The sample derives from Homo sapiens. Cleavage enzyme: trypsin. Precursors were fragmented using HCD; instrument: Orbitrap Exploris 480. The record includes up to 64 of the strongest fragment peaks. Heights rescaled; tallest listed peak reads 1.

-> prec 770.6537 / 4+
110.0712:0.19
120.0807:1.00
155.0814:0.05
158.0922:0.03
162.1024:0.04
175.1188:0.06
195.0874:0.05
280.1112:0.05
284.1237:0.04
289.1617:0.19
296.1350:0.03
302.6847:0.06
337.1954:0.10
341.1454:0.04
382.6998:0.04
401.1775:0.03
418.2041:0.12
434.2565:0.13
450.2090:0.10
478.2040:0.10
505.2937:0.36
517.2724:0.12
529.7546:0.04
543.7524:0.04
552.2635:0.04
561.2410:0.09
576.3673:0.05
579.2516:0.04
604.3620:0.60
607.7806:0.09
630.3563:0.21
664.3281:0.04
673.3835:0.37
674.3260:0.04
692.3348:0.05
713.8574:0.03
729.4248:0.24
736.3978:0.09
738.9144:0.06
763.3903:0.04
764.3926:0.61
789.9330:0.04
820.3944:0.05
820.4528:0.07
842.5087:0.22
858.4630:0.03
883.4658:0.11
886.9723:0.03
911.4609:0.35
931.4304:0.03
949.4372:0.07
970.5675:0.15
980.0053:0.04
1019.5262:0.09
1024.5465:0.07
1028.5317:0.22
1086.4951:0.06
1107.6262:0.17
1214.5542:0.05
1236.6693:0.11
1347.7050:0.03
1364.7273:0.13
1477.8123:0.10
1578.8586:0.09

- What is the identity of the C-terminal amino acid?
  The residue is arginine (R).

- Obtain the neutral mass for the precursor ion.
  Result 3078.586 Da; calc: (m/z − 1.00728) × 4.

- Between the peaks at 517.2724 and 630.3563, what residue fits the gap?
  Gap 113.0839: leucine or isoleucine (L/I), residue mass 113.0841.

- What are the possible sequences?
  (+304.21)-EAVC(+57.02)FIPGEGHTLQEHQIVLVEGGR
How sure: 99%

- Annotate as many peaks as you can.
  110.0712 H immonium | 120.0807 F immonium | 155.0814 int PG | 158.0922 y1-NH3 | 175.1188 y1 | 195.0874 int GH | 284.1237 int PGE | 289.1617 y3 | 296.1350 int GHT | 341.1454 int PGEG | 401.1775 y4-NH3 | 418.2041 y4 | 434.2565 b1 | 478.2040 int PGEGH | 505.2937 b2 | 517.2724 y5 | 576.3673 a3 | 579.2516 int PGEGHT | 604.3620 b3 | 630.3563 y6 | 729.4248 y7 | 736.3978 a4 | 764.3926 b4 | 789.9330 y14²⁺ | 842.5087 y8 | 858.4630 y15²⁺ | 883.4658 a5 | 886.9723 y16²⁺ | 911.4609 b5 | 970.5675 y9 | 980.0053 y18²⁺ | 1019.5262 y19-H2O²⁺ | 1024.5465 b6 | 1028.5317 y19²⁺ | 1107.6262 y10 | 1236.6693 y11 | 1347.7050 y12-NH3 | 1364.7273 y12 | 1477.8123 y13 | 1578.8586 y14